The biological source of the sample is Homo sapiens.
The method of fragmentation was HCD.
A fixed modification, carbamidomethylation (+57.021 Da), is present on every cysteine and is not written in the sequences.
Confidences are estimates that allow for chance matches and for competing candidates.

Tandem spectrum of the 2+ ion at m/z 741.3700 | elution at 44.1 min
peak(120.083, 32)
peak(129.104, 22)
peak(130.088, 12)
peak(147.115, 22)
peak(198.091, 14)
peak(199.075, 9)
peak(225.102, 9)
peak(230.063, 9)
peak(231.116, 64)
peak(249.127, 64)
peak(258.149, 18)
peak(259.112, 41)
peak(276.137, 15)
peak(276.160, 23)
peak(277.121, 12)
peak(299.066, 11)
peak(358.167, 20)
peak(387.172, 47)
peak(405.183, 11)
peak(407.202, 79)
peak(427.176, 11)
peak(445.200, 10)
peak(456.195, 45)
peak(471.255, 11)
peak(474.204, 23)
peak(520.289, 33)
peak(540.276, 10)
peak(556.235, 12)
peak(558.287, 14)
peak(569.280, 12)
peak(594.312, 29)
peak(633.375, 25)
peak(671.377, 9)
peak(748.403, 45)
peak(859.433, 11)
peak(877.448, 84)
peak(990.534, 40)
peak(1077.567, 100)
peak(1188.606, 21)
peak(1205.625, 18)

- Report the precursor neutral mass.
  1480.725 Da, where the mass equals 2 times (m/z − 1.00728).

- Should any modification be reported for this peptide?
  No.

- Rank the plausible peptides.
  EFQSLEDLIMEK
P(correct): 99%
Close rivals: none close

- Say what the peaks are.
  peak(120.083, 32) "F immonium"
peak(129.104, 22) "y1-18"
peak(130.088, 12) "y1-17"
peak(147.115, 22) "y1"
peak(198.091, 14) "n/a"
peak(199.075, 9) "n/a"
peak(225.102, 9) "n/a"
peak(230.063, 9) "n/a"
peak(231.116, 64) "n/a"
peak(249.127, 64) "a2"
peak(258.149, 18) "y2-18"
peak(259.112, 41) "b2-18"
peak(276.137, 15) "internal-FQ"
peak(276.160, 23) "y2"
peak(277.121, 12) "b2"
peak(299.066, 11) "n/a"
peak(358.167, 20) "internal-LED"
peak(387.172, 47) "b3-18"
peak(405.183, 11) "b3"
peak(407.202, 79) "y3"
peak(427.176, 11) "n/a"
peak(445.200, 10) "internal-SLED"
peak(456.195, 45) "n/a"
peak(471.255, 11) "internal-LEDL"
peak(474.204, 23) "b4-18"
peak(520.289, 33) "y4"
peak(540.276, 10) "n/a"
peak(556.235, 12) "n/a"
peak(558.287, 14) "n/a"
peak(569.280, 12) "n/a"
peak(594.312, 29) "y10-18^2"
peak(633.375, 25) "y5"
peak(671.377, 9) "n/a"
peak(748.403, 45) "y6"
peak(859.433, 11) "y7-18"
peak(877.448, 84) "y7"
peak(990.534, 40) "y8"
peak(1077.567, 100) "y9"
peak(1188.606, 21) "y10-17"
peak(1205.625, 18) "y10"